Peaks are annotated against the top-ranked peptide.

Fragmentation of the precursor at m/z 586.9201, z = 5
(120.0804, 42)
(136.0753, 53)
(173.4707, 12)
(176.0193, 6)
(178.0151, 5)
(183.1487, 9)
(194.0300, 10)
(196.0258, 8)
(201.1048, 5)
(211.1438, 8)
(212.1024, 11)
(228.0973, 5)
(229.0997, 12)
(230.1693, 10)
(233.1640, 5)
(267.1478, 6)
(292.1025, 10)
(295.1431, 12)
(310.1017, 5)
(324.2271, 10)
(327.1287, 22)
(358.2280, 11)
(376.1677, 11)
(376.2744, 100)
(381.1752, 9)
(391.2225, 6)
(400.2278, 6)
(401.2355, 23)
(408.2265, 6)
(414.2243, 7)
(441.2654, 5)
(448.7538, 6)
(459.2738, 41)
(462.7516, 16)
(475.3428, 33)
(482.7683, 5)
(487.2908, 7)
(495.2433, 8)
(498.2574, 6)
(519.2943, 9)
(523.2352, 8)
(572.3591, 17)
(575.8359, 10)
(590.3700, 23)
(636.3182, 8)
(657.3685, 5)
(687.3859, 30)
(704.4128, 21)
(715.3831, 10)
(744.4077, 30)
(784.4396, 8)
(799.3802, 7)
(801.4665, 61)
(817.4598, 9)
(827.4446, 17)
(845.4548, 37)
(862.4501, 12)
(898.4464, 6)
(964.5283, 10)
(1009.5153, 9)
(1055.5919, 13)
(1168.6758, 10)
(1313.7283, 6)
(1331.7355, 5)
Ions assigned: 376.27 is y(1) +K(+229.16), 475.34 is y(2) +V, 590.37 is y(3) +D, 704.41 is y(4) +N, 801.47 is y(5) +P, 401.24 is y(5) 2+, 964.53 is y(6) +Y, 482.77 is y(6) 2+, 358.23 is b(1) +(+229.16)-Q, 459.27 is b(2) +T, 572.36 is b(3) +L, 687.39 is b(4) +D, 744.41 is b(5) +G, 845.45 is b(6) +T, 1055.59 is b(8) +PI, 1168.68 is b(9) +L, 1331.74 is b(10) +Y, 784.44 is y(5)-NH3, 441.27 is b(2)-H2O, 827.44 is b(6)-H2O, 1313.73 is b(10)-H2O, 817.46 is a(6), 183.15 is int. PI-CO, 201.10 is int. PM-CO, 211.14 is int. PI, 212.10 is int. PN, 229.10 is int. PM, 267.15 is int. FF-CO, 295.14 is int. FF, 324.23 is int. PIL, 327.13 is int. PND, 376.17 is int. PMF, 408.23 is int. FFL, 487.29 is int. PILY, 523.24 is int. PMFF, 636.32 is int. PMFFL, 715.38 is int. PILYPM, 799.38 is int. PMFFLY, 120.08 is F immonium, 136.08 is Y immonium, 230.17 is intact tag
Suggested sequence: (+229.16)-QTLDGTPILYPMFFLYPNDVK(+229.16)
Estimated probability: 99%
Next best: nothing close
Molecular formula: C134[13C]8H214N26[15N]2O36S; Error: -2.2 ppm; Share of listed intensity explained: 81%; Bonds covered: 15 of 20; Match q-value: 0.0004; Organism: Chaetomium thermophilum; Precursor neutral mass: 2929.564 Da

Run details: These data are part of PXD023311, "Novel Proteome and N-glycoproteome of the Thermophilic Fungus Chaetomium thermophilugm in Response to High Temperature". The material is from Thermochaetoides thermophila. Proteins were proteolysed with trypsin. Precursors were fragmented using HCD; instrument: Q Exactive Plus.